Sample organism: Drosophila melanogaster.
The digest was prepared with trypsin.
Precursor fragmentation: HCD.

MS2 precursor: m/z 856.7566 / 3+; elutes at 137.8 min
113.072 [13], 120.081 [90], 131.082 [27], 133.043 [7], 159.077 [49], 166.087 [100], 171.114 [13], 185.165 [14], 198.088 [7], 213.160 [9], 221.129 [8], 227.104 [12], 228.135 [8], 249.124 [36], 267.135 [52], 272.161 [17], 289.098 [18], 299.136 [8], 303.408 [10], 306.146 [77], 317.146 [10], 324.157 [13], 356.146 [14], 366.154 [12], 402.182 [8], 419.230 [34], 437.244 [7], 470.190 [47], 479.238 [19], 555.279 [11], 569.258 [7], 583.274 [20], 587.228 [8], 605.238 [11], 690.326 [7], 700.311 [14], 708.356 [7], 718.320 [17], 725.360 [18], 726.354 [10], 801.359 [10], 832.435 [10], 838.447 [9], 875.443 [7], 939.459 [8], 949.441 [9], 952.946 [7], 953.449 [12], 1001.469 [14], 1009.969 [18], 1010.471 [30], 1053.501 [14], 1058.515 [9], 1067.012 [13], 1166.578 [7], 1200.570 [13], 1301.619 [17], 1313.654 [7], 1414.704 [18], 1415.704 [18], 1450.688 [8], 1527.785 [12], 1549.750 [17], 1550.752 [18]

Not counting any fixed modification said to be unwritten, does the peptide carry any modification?
Yes, it is modified: carbamidomethylation on C5.

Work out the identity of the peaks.
- y1, 166.087
- immonium F, 120.081
- y3-H2O, 306.146
- y2, 267.135
- b2, 159.077
- internal PEEN, 470.190
- y2-H2O, 249.124
- y4-H2O, 419.230
- b18++ iso1, 1010.471
- a2, 131.082
- internal PEENI, 583.274
- internal C[Carbamidomethyl]Q, 289.098
- b18++, 1009.969
- b14 iso1, 1550.752
- b7, 718.320
- internal LGT, 272.161
- b14, 1549.750
- internal PEE, 356.146
- b7-H2O, 700.311
- internal LG, 171.114
- y3, 324.157
- b17++ iso1, 953.449
- internal PE, 227.104
- b6, 605.238
- b4, 317.146
- b8-H2O, 801.359
- internal NI, 228.135
- b13, 1450.688
- b4-H2O, 299.136
- b6-H2O, 587.228
- internal C[Carbamidomethyl]QL, 402.182
- immonium C(cam), 133.043
- b3-H2O, 198.088
- b17++, 952.946
- y4, 437.244
- y15++, 875.443
- a7, 690.326

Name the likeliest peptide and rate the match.
ASGTC[Carbamidomethyl]QLTFDNVRVPEENILGTF
P(correct): 99%
Alternative assignments: n/a

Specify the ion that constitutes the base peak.
The ion y1 gives the peak at m/z 166.087; it corresponds to the last residue (F), charge 1+.

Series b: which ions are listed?
b2, b4, b6, b7, b13, b14, b17 and b18.